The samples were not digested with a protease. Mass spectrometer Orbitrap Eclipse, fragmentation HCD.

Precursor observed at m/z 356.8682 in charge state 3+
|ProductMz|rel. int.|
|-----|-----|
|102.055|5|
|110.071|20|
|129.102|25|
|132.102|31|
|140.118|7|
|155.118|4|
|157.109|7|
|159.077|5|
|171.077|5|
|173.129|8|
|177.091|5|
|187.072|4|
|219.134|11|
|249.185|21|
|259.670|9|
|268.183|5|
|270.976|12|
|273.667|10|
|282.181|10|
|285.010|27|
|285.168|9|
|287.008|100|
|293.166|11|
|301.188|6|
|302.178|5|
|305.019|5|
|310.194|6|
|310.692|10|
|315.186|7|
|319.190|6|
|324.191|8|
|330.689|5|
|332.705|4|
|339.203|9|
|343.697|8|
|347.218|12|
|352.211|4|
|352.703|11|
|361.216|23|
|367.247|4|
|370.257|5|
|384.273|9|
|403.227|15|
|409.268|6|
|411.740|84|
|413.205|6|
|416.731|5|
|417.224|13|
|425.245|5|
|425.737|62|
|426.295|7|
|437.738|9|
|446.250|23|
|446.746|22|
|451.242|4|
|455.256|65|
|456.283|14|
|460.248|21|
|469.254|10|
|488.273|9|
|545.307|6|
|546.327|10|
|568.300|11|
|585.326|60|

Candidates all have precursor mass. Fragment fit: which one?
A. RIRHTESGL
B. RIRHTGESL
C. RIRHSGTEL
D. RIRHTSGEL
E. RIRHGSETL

Result: B, RIRHTGESL. Count of matched b and y ions: 5 for A, 8 for B, 4 for C, 5 for D and 5 for E.

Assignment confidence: very high, 99%
Fragment matches:
102.055 → imm(E)
110.071 → imm(H)
132.102 → y1
219.134 → y2
273.667 → b4-NH3++
282.181 → b4++
324.191 → b5-NH3++
332.705 → b5++
352.211 → b6-H2O++
352.703 → b6-NH3++
361.216 → b6++
409.268 → b3-NH3
416.731 → b7-H2O++
417.224 → b7-NH3++
425.737 → b7++
426.295 → b3
460.248 → b8-H2O++
469.254 → b8++
546.327 → b4-NH3